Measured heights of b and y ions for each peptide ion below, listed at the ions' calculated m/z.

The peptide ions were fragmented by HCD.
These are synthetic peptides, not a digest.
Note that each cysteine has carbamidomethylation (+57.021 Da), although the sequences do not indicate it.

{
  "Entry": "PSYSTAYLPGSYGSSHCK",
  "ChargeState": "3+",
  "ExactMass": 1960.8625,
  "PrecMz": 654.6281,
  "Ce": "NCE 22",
  "data": [[147.11,5,"y1"],[185.09,9,"b2"],[307.14,3,"y2"],[348.16,5,"b3"],[540.23,100,"y10^2+"],[596.77,13,"y11^2+"],[607.27,13,"b6"],[675.29,11,"y6"],[678.31,10,"y12^2+"],[764.35,13,"y14^2+"],[770.34,26,"b7"],[807.86,12,"y15^2+"],[883.42,24,"b8"],[889.40,19,"y16^2+"],[932.91,10,"y17^2+"],[982.40,5,"y9"],[1079.46,26,"y10"]]
}

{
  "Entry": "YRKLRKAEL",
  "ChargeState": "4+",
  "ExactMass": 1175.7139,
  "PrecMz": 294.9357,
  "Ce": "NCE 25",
  "data": [[132.10,30,"y1"],[306.20,27,"b7^3+"],[320.17,7,"b2"],[338.56,16,"y8^3+"],[349.21,100,"b8^3+"],[359.23,20,"b5^2+"],[423.28,23,"b6^2+"],[429.28,6,"y7^2+"],[448.27,10,"b3"],[458.80,16,"b7^2+"]]
}

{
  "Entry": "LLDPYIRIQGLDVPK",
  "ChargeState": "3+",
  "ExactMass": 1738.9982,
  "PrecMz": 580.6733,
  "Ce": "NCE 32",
  "data": [[147.11,9,"y1"],[227.18,19,"b2"],[244.17,53,"y2"],[342.20,10,"b3"],[343.23,10,"y3"],[458.26,2,"y4"],[513.31,2,"y9^2+"],[569.85,4,"y10^2+"],[628.37,2,"y6"],[651.38,9,"y11^2+"],[699.91,100,"y12^2+"],[756.43,1,"y7"],[757.42,50,"y13^2+"],[813.96,11,"y14^2+"],[869.51,1,"y8"],[1025.61,1,"y9"]]
}

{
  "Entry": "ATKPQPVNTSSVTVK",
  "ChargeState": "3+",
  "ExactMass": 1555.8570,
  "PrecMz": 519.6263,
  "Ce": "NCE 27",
  "data": [[147.11,3,"y1"],[173.09,11,"b2"],[246.18,2,"y2"],[263.65,6,"b5^2+"],[301.19,2,"b3"],[310.68,1,"y6^2+"],[312.18,40,"b6^2+"],[347.23,6,"y3"],[361.21,3,"y7^2+"],[361.71,13,"b7^2+"],[398.24,1,"b4"],[418.23,2,"y8^2+"],[418.73,4,"b8^2+"],[446.30,2,"y4"],[469.26,4,"b9^2+"],[516.29,12,"y10^2+"],[526.30,55,"b5"],[533.33,13,"y5"],[620.36,25,"y6"],[628.85,7,"y12^2+"],[692.89,19,"y13^2+"],[721.41,24,"y7"],[722.42,18,"b7"],[743.42,6,"y14^2+"],[835.45,100,"y8"],[836.46,37,"b8"],[934.52,3,"y9"],[937.51,1,"b9"],[1031.57,4,"y10"]]
}

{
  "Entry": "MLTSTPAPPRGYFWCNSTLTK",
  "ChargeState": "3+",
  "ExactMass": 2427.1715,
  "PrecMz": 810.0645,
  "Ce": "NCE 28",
  "data": [[147.11,8,"y1"],[245.13,20,"b2"],[248.16,6,"y2"],[346.18,14,"b3"],[361.24,4,"y3"],[823.40,4,"y7"],[863.92,27,"y14^2+"],[899.44,8,"y15^2+"],[947.97,100,"y16^2+"],[998.49,16,"y17^2+"],[1042.01,20,"y18^2+"],[1092.53,31,"y19^2+"],[1149.07,4,"y20^2+"]]
}

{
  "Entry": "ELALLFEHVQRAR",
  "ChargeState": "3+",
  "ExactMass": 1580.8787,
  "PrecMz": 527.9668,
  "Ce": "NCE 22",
  "data": [[175.12,1,"y1"],[243.13,15,"b2"],[314.17,7,"b3"],[315.20,1,"y5^2+"],[383.73,4,"y6^2+"],[427.26,3,"b4"],[448.25,10,"y7^2+"],[521.78,83,"y8^2+"],[540.34,2,"b5"],[578.32,85,"y9^2+"],[634.86,42,"y10^2+"],[670.38,100,"y11^2+"],[726.93,4,"y12^2+"]]
}

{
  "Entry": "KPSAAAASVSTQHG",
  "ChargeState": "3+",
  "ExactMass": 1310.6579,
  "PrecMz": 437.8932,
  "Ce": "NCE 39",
  "data": [[157.10,8,"b3^2+"],[213.10,100,"y2"],[226.15,7,"b2"],[299.17,7,"b7^2+"],[313.19,9,"b3"],[341.16,7,"y3"],[384.22,9,"b4"],[442.20,13,"y4"],[455.26,25,"b5"],[526.30,41,"b6"],[529.24,43,"y5"],[550.29,4,"b12^2+"],[597.34,21,"b7"],[628.30,5,"y6"],[684.37,17,"b8"],[715.34,4,"y7"]]
}

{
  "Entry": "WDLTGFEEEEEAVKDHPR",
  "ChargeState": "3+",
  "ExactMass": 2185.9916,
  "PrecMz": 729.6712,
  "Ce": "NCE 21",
  "data": [[175.12,4,"y1"],[272.17,5,"y2"],[302.11,60,"b2"],[409.23,9,"y3"],[415.20,23,"b3"],[516.25,14,"b4"],[573.27,4,"b5"],[605.30,5,"y10^2+"],[652.35,2,"y5"],[669.82,10,"y11^2+"],[734.34,27,"y12^2+"],[751.42,2,"y6"],[807.87,22,"y13^2+"],[822.46,2,"y7"],[836.38,94,"y14^2+"],[886.91,100,"y15^2+"],[889.89,4,"b15^2+"],[943.45,89,"y16^2+"],[1000.96,32,"y17^2+"]]
}

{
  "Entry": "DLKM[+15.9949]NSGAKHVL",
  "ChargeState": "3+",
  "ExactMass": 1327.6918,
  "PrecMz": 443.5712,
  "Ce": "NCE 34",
  "data": [[132.10,89,"y1"],[229.12,35,"b2"],[231.17,68,"y2"],[284.18,6,"y5^2+"],[309.65,6,"b5^2+"],[312.70,13,"y6^2+"],[353.17,13,"b6^2+"],[356.21,20,"y7^2+"],[357.21,30,"b3"],[368.23,73,"y3"],[413.23,15,"y8^2+"],[486.75,36,"y9^2+"],[496.32,22,"y4"],[504.25,21,"b4"],[549.77,41,"b10^2+"],[550.80,100,"y10^2+"],[567.36,12,"y5"],[599.31,17,"b11^2+"],[618.29,21,"b5"],[624.38,52,"y6"],[711.41,23,"y7"],[825.46,15,"y8"],[833.38,7,"b8"],[961.48,20,"b9"],[972.49,5,"y9"]]
}

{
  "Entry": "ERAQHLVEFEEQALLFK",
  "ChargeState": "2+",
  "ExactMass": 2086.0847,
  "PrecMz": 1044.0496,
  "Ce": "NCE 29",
  "data": [[147.11,8,"y1"],[294.18,29,"y2"],[407.27,21,"y3"],[485.25,5,"b4"],[520.35,9,"y4"],[591.39,9,"y5"],[622.31,5,"b5"],[684.83,7,"b11^2+"],[735.39,11,"b6"],[748.86,44,"b12^2+"],[784.38,100,"b13^2+"],[834.46,13,"b7"],[840.92,40,"b14^2+"],[897.46,17,"b15^2+"],[963.50,9,"b8"],[971.00,17,"b16^2+"],[979.53,9,"y16^2+"],[1124.60,5,"y9"],[1239.61,6,"b10"],[1253.64,6,"y10"],[1368.65,10,"b11"],[1680.83,13,"b14"],[1793.92,9,"b15"]]
}

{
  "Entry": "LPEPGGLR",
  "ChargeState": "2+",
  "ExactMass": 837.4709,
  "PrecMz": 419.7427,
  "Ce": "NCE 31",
  "data": [[175.12,15,"y1"],[211.14,30,"b2"],[250.15,12,"y5^2+"],[340.19,9,"b3"],[363.20,39,"y7^2+"],[402.25,8,"y4"],[499.30,100,"y5"],[628.34,23,"y6"],[664.37,5,"b7"],[725.39,24,"y7"]]
}

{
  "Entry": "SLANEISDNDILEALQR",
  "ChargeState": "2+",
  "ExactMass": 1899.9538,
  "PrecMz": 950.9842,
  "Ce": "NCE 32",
  "data": [[175.12,8,"y1"],[201.12,19,"b2"],[272.16,7,"b3"],[303.18,8,"y2"],[386.20,5,"b4"],[416.26,11,"y3"],[487.30,22,"y4"],[515.25,19,"b5"],[616.34,18,"y5"],[628.33,3,"b6"],[729.43,23,"y6"],[830.39,1,"b8"],[842.51,18,"y7"],[957.54,10,"y8"],[1059.46,1,"b10"],[1071.58,20,"y9"],[1186.61,20,"y10"],[1273.64,100,"y11"],[1386.72,37,"y12"],[1515.76,9,"y13"],[1629.81,5,"y14"],[1700.84,3,"y15"]]
}

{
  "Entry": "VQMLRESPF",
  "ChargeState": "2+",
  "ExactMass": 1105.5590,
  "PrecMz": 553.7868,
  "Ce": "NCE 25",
  "data": [[166.09,1,"y1"],[228.13,50,"b2"],[263.14,52,"y2"],[350.17,3,"y3"],[359.17,7,"b3"],[422.72,6,"b7^2+"],[440.22,1,"y7^2+"],[471.25,4,"b8^2+"],[504.25,7,"y8^2+"],[628.36,3,"b5"],[635.31,8,"y5"],[748.40,19,"y6"],[757.40,6,"b6"],[844.43,46,"b7"],[879.44,100,"y7"],[1007.50,8,"y8"]]
}